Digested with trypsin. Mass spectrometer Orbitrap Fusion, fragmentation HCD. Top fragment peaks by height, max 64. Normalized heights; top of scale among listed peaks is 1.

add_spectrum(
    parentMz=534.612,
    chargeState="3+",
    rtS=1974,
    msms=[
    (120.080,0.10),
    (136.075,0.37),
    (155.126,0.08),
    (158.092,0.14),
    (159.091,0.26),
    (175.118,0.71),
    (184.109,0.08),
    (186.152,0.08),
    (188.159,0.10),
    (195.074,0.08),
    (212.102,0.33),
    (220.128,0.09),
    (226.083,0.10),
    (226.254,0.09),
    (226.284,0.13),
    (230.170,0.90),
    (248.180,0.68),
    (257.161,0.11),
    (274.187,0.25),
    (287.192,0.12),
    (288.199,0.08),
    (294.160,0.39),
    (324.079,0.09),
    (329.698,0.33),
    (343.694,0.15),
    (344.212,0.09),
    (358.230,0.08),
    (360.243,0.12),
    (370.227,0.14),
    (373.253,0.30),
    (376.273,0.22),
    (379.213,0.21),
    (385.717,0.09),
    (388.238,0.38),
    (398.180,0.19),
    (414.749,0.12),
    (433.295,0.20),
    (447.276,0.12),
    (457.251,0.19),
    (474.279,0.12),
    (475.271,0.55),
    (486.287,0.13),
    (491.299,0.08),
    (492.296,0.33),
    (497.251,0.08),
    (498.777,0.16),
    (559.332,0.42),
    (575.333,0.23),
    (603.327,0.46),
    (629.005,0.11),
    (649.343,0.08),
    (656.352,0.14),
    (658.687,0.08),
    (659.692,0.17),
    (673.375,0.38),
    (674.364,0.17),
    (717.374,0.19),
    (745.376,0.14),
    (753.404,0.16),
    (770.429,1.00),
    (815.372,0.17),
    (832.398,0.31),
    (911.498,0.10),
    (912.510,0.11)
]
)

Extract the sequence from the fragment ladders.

Precursor neutral mass is 1600.814 Da (m/z 534.612, charge state 3+).

Take water plus a proton (19.018) as the start and read the y series from the C-terminus:
y1 175.118: +156.100 = R
y2 274.187: +99.069 = V
y3 373.253: +99.066 = V
y4 559.332: +186.079 = W
y5 673.375: +114.043 = N
y6 770.429: +97.054 = P
Delta mass, final y ion to intact peptide (MH+): 831.39 = a stretch that the mass alone does not identify

With a proton (1.007) as the starting point, the b ladder from the N-terminus reads:
b1 287.192: +286.185 = G with the terminal +229.16
b2 388.238: +101.046 = T
b3 475.271: +87.033 = S
b4 603.327: +128.056 = Q
b5 717.374: +114.047 = N
b6 832.398: +115.024 = D

So the match is [TMT6plex]-GTSQNDPNWVVR, and its mass works out to 1600.816 Da.

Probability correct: 0.99
What each peak is: {"158.092": "y1-NH3", "159.091": "imm(W)", "175.118": "y1", "184.109": "internal PN-CO", "212.102": "internal PN", "230.170": "whole tag", "257.161": "y2-NH3", "274.187": "y2", "287.192": "b1", "360.243": "a2", "370.227": "b2-H2O", "373.253": "y3", "385.717": "y6^2", "388.238": "b2", "398.180": "internal PNW", "447.276": "a3", "475.271": "b3", "497.251": "internal PNWV", "559.332": "y4", "575.333": "a4", "603.327": "b4", "656.352": "y5-NH3", "673.375": "y5", "717.374": "b5", "753.404": "y6-NH3", "770.429": "y6", "815.372": "b6-NH3", "832.398": "b6"}